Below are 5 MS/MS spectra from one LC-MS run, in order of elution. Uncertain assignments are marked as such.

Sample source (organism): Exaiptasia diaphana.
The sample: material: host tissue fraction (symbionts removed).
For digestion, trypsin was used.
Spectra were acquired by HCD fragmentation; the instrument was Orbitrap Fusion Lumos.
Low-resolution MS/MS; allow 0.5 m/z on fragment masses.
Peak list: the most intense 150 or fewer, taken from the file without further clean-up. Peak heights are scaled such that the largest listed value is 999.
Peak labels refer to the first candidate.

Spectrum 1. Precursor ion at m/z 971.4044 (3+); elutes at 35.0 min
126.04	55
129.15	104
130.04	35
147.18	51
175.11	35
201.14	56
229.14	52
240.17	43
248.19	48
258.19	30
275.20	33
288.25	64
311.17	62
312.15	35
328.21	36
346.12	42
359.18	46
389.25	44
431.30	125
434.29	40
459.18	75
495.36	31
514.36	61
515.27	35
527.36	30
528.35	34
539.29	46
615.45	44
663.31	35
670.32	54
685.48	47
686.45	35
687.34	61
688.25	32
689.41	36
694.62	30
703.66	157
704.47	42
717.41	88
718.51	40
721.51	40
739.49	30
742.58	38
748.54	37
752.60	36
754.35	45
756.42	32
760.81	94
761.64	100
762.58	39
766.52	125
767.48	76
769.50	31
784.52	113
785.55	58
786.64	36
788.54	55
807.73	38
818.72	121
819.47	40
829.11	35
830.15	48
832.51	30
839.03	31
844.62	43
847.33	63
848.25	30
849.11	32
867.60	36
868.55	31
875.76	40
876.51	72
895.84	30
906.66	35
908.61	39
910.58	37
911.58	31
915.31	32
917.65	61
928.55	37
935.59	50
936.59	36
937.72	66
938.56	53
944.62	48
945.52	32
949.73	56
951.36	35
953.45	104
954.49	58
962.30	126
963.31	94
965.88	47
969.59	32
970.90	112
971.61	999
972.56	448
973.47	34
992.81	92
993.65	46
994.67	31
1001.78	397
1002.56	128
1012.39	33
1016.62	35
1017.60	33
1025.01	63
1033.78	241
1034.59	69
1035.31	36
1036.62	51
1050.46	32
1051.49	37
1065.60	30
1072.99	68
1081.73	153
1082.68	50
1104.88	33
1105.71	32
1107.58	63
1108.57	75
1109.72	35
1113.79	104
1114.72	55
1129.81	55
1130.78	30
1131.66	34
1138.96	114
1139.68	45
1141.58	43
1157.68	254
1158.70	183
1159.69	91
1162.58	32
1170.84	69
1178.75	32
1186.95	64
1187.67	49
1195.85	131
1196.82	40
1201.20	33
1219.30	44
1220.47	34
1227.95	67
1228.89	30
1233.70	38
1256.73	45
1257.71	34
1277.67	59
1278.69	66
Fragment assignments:
147.18 → y1 +K
717.41 → y6
1036.62 → y9 +GFD
703.66 → y12++ +RNV
760.81 → y13++ +D
949.73 → y16++ +M[Oxidation]DD
1033.78 → y18++ +PA
1113.79 → y19++ +C[Carbamidomethyl]
1170.84 → y20++ +N
346.12 → b3 +C[Pyro-carbamidomethyl]SD
459.18 → b4 +I
687.34 → b6 +NN
847.33 → b7 +C[Carbamidomethyl]
754.35 → b13++
1233.70 → b21++
818.72 → y14++ or y21+++
688.25 → b6 13C
718.51 → y6 13C
848.25 → b7 13C
Candidates, best first:
1. C[Pyro-carbamidomethyl]SDINNC[Carbamidomethyl]PAM[Oxidation]DDDRNVGFDRNSNVK [favoured]

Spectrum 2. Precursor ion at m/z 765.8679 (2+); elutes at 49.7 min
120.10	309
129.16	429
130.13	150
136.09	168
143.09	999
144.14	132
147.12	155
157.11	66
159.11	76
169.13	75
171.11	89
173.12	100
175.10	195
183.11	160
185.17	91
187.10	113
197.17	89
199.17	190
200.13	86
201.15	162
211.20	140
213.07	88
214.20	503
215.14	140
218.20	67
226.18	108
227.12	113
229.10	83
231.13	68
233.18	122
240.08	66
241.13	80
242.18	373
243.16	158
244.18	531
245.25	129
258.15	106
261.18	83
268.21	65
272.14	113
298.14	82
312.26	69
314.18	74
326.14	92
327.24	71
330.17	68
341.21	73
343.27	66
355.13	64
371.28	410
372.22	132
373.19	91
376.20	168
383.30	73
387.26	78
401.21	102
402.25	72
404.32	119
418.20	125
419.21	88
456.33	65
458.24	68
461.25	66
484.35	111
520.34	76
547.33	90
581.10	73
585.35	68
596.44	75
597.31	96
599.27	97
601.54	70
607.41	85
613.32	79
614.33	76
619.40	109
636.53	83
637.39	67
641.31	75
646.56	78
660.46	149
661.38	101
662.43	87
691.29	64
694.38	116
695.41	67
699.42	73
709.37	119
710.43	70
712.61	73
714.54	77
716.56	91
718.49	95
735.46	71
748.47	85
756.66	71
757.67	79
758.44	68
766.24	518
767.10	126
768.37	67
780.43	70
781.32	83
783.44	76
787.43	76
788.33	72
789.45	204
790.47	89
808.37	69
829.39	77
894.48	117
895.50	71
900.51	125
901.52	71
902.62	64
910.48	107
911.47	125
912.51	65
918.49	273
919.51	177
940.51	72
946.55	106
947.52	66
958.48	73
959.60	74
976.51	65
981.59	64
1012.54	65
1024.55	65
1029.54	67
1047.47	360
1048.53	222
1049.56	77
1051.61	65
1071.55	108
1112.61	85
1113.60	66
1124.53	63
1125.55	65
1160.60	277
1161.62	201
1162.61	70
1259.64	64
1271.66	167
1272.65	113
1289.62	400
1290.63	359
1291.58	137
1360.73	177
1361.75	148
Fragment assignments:
175.10 → y1 +R
418.20 → y3 +NE
547.33 → y4 +E
660.46 → y5 +L
789.45 → y6 +E
918.49 → y7 +E
1047.47 → y8 +E
1160.60 → y9 +L
1289.62 → y10 +E
1360.73 → y11 +A
171.11 → b1 +[Carbamidomethyl]-I
242.18 → b2 +A
371.28 → b3 +E
484.35 → b4 +L
613.32 → b5 +E
1113.60 → b9
401.21 → y3-NH3
1029.54 → y8-H2O
1271.66 → y10-H2O
143.09 → a1
214.20 → a2
343.27 → a3
456.33 → a4
585.35 → a5
372.22 → b3 13C
790.47 → y6 13C
919.51 → y7 13C
1048.53 → y8 13C
1161.62 → y9 13C
1290.63 → y10 13C
1361.75 → y11 13C
Candidates, best first:
1. [Carbamidomethyl]-IAELEEELENER [probable]
Share of listed intensity explained: 36%

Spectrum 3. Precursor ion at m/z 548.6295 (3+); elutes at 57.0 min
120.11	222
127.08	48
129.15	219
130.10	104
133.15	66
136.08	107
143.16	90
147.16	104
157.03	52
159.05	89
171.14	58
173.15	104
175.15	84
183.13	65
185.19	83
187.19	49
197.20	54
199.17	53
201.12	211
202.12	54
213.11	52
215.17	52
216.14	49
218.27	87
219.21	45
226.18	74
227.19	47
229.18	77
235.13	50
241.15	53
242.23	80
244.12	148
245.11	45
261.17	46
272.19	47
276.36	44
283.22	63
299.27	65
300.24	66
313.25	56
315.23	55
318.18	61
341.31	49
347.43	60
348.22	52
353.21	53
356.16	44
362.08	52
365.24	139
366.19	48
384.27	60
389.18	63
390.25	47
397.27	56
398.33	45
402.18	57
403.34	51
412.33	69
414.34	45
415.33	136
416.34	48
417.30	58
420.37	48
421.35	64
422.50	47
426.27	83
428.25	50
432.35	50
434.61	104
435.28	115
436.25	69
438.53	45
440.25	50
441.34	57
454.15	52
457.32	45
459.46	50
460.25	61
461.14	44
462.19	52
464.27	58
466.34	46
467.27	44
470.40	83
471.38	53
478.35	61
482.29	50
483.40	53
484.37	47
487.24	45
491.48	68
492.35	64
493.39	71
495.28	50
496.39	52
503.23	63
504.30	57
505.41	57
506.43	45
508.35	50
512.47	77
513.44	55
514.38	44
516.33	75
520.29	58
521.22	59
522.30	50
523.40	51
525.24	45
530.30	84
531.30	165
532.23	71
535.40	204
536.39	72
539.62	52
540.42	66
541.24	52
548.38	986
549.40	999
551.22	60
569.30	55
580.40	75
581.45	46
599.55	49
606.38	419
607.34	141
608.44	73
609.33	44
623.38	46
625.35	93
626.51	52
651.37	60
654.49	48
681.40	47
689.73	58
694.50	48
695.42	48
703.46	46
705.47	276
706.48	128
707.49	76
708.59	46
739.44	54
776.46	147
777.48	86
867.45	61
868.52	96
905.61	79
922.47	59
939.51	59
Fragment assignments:
147.16 → y1 +K
218.27 → y2 +A
365.24 → y3 +F
478.35 → y4 +I
535.40 → y5 +G
606.38 → y6 +A
705.47 → y7 +V
776.46 → y8 +A
905.61 → y9 +E
300.24 → b2 +[Carbamidomethyl]-NK
415.33 → b3 +D
625.35 → b5 +PI
739.44 → b6 +N
868.52 → b7 +E
939.51 → b8 +A
470.40 → b8++
129.15 → y1-H2O
201.12 → y2-NH3
397.27 → b3-H2O
272.19 → a2
120.11 → imm(F)
366.19 → y3 13C
416.34 → b3 13C
536.39 → y5 13C
706.48 → y7 13C
777.48 → y8 13C
Candidates, best first:
1. [Carbamidomethyl]-NKDPINEAVAGIFAK [uncertain]
2. NK[Carbamidomethyl]DPINEAVAGIFAK [outside chance]
3. NKD[Carbamidomethyl]PINEAVAGIFAK [outside chance]
The site of the modification is ambiguous.

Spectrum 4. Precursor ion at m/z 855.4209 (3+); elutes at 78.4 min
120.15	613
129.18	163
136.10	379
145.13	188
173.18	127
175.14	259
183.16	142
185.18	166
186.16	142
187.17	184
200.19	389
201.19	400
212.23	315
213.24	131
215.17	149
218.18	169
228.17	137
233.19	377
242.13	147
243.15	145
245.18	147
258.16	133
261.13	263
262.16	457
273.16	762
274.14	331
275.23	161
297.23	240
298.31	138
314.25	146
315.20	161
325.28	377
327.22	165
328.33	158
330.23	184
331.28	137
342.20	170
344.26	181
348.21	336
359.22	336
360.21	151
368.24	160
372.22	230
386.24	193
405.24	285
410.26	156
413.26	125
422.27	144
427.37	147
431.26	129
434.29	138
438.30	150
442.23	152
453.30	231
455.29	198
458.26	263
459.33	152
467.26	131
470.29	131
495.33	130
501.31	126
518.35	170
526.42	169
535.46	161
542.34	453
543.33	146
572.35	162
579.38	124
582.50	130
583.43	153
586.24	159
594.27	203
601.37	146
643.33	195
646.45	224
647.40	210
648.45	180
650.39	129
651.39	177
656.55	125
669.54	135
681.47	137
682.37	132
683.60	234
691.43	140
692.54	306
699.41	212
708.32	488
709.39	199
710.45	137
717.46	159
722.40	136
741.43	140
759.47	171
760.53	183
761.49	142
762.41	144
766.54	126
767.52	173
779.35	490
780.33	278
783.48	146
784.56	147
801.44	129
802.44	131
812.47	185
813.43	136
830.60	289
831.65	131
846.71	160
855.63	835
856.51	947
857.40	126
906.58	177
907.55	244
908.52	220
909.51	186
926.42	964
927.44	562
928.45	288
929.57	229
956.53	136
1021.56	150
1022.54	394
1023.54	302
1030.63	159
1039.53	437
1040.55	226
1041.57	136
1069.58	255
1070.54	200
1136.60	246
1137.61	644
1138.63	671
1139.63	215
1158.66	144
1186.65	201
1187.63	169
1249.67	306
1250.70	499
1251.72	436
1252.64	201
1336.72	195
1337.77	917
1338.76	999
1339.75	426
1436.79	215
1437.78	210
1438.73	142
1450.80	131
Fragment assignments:
175.14 → y1 +R
262.16 → y2 +S
434.29 → y4 +GD
594.27 → y5 +C[Carbamidomethyl]
708.32 → y6 +N
779.35 → y7 +A
926.42 → y8 +F
1039.53 → y9 +I
1186.65 → y10 +F
767.52 → y13++ +PSY
145.13 → b2 +SG
717.46 → b8
1030.63 → b11 +LVT
245.18 → y2-NH3
315.20 → b4-H2O
386.24 → b5-H2O
699.41 → b8-H2O
812.47 → b9-H2O
359.22 → y3-H2O or b8++
120.15 → imm(F)
136.10 → imm(Y)
709.39 → y6 13C
780.33 → y7 13C
927.44 → y8 13C
1040.55 → y9 13C
1187.63 → y10 13C
Candidates, best first:
1. SGSTAVTLLVTPSYFIFANC[Carbamidomethyl]GDSR isolated at M+1 [secure]
Share of listed intensity explained: 22%
Protein: PPM-type phosphatase domain-containing protein (A0A913WUE5)

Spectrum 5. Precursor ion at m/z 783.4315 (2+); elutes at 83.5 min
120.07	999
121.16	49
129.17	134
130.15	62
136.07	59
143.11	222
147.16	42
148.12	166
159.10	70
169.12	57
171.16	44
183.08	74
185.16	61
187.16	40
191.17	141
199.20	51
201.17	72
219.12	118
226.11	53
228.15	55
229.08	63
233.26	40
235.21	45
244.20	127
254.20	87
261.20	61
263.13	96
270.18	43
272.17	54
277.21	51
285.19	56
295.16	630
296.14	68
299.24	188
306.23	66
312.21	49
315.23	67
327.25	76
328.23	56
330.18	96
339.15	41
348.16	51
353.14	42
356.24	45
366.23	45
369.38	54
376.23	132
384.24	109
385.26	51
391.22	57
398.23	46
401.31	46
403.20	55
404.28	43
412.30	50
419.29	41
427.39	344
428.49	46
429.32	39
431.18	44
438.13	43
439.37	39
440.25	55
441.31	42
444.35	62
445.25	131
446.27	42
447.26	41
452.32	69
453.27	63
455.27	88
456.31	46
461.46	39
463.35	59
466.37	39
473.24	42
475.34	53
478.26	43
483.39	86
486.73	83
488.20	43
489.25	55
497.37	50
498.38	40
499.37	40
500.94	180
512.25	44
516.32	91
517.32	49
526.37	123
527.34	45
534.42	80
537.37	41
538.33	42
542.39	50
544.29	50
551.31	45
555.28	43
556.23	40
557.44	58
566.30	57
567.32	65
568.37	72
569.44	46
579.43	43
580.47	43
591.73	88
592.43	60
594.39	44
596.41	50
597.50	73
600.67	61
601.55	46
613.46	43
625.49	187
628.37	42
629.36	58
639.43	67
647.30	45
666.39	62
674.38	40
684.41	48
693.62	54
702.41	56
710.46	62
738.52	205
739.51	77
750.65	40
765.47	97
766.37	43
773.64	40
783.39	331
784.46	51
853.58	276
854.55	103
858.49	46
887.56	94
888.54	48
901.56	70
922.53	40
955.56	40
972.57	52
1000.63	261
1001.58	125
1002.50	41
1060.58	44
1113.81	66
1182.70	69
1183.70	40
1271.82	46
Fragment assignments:
148.12 → y1 +E
295.16 → y2 +F
366.23 → y3 +A
453.27 → y4 +S
566.30 → y5 +L
171.16 → b1 +[Carbamidomethyl]-L
299.24 → b2 +K
427.39 → b3 +Q
526.37 → b4 +V
625.49 → b5 +V
738.52 → b6 +I
853.58 → b7 +D
1000.63 → b8 +F
500.94 → b8++
1113.81 → b9 +L
1271.82 → b11 +SA
277.21 → y2-H2O
348.16 → y3-H2O
1182.70 → b10-H2O
143.11 → a1
597.50 → a5
120.07 → imm(F)
428.49 → b3 13C
527.34 → b4 13C
739.51 → b6 13C
854.55 → b7 13C
1001.58 → b8 13C
Candidates, best first:
1. [Carbamidomethyl]-LKQVVIDFLSAFE [favoured]